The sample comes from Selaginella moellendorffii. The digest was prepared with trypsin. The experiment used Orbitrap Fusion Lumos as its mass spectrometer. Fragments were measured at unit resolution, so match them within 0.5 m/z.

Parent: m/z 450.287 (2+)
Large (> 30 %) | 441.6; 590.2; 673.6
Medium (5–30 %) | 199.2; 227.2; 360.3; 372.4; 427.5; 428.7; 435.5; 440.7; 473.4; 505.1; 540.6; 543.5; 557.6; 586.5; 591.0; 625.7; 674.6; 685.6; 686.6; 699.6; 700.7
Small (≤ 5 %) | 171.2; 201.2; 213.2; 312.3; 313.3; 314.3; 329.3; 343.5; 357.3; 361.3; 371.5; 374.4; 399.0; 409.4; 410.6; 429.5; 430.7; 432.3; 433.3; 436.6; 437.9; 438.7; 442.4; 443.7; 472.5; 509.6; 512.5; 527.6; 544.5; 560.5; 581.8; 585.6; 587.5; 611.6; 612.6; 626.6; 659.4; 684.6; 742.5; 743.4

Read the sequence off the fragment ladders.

The 2+ precursor ion, m/z 450.287, has neutral mass 898.559 Da.

The y series is read from the C-terminus and starts from water plus a proton (19.018):
y? 360.3: +341.3 = an unresolved gap
y? 473.4: +113.1 = L/I
y? 586.5: +113.1 = L/I
y? 673.6: +87.1 = S
Subtract the last y ion from the whole peptide (MH+): 226.0 = a gap that may be E + P, or L/I + L/I (this step gives no order)

With a proton (1.007) as the starting point, the b ladder from the N-terminus reads:
b2 227.2: +226.2 = a gap that may be E + P, or L/I + L/I (this step gives no order)
b? 540.6: +313.4 = an unresolved gap
b? 611.6: +71.0 = A
MH+ minus water minus the last b ion: 270.0 = a gap that may be N + R (this step gives no order)

What the steps support is [226.2 Da]SLLA[270.0 Da]; they leave the rest open. Each L may be isoleucine.

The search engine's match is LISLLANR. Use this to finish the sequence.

LI accounts for the 226.2 gap (calc. 226.168).
NR accounts for the 270.0 gap (calc. 270.144).
Its calculated mass is 898.560 Da, and the precursor gives 898.559.

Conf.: high, 98%
Matched peaks: 360.3 y3 +ANR; 473.4 y4 +L; 586.5 y5 +L; 673.6 y6 +S; 227.2 b2 +LI; 540.6 b5 +SLL; 611.6 b6 +A; 409.4 b4-18; 199.2 a2; 441.6 precursor-18(2+); 361.3 y3 M+1; 587.5 y5 M+1; 674.6 y6 M+1